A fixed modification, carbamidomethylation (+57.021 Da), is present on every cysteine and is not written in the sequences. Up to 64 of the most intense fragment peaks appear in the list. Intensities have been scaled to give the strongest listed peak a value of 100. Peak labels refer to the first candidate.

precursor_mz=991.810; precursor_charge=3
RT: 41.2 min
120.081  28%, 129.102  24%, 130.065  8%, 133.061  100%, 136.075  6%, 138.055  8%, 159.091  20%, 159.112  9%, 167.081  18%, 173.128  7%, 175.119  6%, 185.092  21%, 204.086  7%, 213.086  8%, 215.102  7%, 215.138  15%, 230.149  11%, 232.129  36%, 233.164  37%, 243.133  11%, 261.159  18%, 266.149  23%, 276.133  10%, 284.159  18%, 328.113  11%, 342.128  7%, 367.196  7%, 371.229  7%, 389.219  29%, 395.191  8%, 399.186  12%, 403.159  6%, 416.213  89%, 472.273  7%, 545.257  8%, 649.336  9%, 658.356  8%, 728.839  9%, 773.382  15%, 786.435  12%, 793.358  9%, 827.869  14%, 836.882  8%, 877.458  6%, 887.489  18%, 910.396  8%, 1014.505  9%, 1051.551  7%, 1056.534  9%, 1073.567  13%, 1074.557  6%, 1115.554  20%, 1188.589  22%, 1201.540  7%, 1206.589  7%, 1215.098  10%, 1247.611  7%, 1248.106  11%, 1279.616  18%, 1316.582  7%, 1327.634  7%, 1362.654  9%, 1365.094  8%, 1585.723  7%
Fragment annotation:
133.061  y1
232.129  y2
416.213  y4
545.257  y5
786.435  y7
887.489  y8
1073.567  y9
1188.589  y10
261.159  b2
389.219  b3
649.336  b5
877.458  b7
1014.505  b8
1115.554  b9
1327.634  b11
728.839  b12++
1585.723  b13
793.358  b13++
836.882  b14++
1215.098  b20++
1279.616  b21++
215.102  y2-NH3
399.186  y4-NH3
1056.534  y9-NH3
1051.551  b9-CH4SO
827.869  b14-H2O++
1206.589  b20-NH3++
1362.654  b23-H2O++
233.164  a2
167.081  int(PS-H2O)
185.092  int(PS)
213.086  int(PD)
215.138  int(IE-CO)
230.149  int(TK)
243.133  int(IE)
266.149  int(PSV-H2O)
276.133  int(FQ)
284.159  int(PSV)
342.128  int(PDE)
371.229  int(KIE)
403.159  int(DWT)
472.273  int(TKIE)
120.081  immonium F
159.091  immonium W
Proposed sequence: LFQLM(+15.99)VEHTPDEESIDWTKIEPSVN [firm, 99%]
Theoretical neutral mass: 2972.4114 Da | Bond coverage: 18 of 24 | Protein: Vesicular integral-membrane protein VIP36 (LMAN2, Q12907) | Organism: Homo sapiens | Stretches of unproven order: L1-F2, L4-M5, V6-E7, P10-D11, K19-I20, P22-S23

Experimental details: Sample species: Homo sapiens. Experimental condition: material: urine; clinical group: healthy; extract: protein fraction (ultrafiltration retentate, digested); fraction: fraction 6; method: LC-MS/MS, Q Exactive. Method used for fragmentation: HCD.